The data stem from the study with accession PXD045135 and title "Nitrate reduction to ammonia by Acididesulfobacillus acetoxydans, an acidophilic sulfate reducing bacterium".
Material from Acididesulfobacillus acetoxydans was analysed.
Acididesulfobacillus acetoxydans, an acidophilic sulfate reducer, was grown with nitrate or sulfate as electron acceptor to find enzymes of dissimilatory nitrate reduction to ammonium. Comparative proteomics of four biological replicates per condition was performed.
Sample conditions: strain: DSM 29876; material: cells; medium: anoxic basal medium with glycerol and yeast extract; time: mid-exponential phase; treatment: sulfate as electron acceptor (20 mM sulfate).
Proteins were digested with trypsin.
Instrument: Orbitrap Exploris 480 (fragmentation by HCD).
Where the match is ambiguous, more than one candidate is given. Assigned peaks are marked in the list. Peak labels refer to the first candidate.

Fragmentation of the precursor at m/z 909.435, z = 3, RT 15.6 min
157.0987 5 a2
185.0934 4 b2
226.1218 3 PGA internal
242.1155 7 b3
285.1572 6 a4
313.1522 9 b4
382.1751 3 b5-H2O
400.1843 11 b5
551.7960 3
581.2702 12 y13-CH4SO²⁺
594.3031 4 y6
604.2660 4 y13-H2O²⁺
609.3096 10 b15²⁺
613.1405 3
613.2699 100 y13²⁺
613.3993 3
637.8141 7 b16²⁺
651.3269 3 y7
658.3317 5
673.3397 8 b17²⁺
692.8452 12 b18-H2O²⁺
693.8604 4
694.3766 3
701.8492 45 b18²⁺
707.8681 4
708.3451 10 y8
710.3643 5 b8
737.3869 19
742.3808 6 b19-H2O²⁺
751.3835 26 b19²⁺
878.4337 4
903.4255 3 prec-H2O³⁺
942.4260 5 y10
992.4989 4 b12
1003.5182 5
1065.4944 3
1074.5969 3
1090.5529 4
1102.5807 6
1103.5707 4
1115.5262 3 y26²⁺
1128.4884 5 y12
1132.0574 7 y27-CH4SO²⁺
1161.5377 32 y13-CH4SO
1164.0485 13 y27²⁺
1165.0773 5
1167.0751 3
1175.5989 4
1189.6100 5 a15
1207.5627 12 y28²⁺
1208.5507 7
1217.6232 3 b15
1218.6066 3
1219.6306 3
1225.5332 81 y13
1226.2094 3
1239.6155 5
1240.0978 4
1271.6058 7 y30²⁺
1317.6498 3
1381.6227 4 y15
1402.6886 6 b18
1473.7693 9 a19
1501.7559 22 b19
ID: SPGASPGRPAGGPGAGAGVPGESM[Oxidation]GGGFGASR
Confidence in the match: near certain, 99%
Modified residues: oxidation on M24
Bond coverage: 17 of 31
From protein: LysM domain protein (DEACI_1543, A0A8S0X5F8)
Protein positions: 164-195
Species: Acididesulfobacillus acetoxydans